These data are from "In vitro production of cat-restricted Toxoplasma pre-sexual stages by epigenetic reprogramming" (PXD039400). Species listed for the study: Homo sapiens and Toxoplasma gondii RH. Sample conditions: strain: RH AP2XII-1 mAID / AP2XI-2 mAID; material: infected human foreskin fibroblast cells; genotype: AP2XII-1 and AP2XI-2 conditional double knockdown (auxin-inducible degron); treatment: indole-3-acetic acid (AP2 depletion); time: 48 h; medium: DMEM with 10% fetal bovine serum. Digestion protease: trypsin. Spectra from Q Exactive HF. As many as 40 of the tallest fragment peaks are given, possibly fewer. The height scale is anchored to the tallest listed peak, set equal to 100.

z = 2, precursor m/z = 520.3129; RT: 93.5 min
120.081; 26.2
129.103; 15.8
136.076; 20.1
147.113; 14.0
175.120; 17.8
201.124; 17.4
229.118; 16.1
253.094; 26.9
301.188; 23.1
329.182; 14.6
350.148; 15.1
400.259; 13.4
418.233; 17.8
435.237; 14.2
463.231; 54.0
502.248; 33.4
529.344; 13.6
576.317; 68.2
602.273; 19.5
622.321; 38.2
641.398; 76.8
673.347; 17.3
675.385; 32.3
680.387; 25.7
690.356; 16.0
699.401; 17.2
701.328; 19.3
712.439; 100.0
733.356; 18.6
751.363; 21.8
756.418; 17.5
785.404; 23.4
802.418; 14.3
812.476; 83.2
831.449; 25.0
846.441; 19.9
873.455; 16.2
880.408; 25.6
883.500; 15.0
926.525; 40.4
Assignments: y_1 (147.113), y_3 (301.188), y_4 (400.259), y_7 (641.398), y_8 (712.439), y_10 (926.525), b_2 (229.118), y_1-H2O (129.103), a_2 (201.124)
Assignment: LDVAGALVGPK
How sure: firm, 99%
Formula: C47H82N12O14
Monoisotopic mass: 1038.6073 Da
Error: +3.7 ppm
Intensity explained: 29%
Cleavages seen: 7 of 10
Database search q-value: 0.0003
Observed mass: 1038.611 Da
Another precursor seems to contribute: DHPILVEEGFAEAK [z=3] - b_2 (253.094), b_3 (350.148), y_4 (418.233), b_4 (463.231), b_5 (576.317), y_6 (622.321), b_6 (675.385), y_7 (751.363), y_8 (880.408)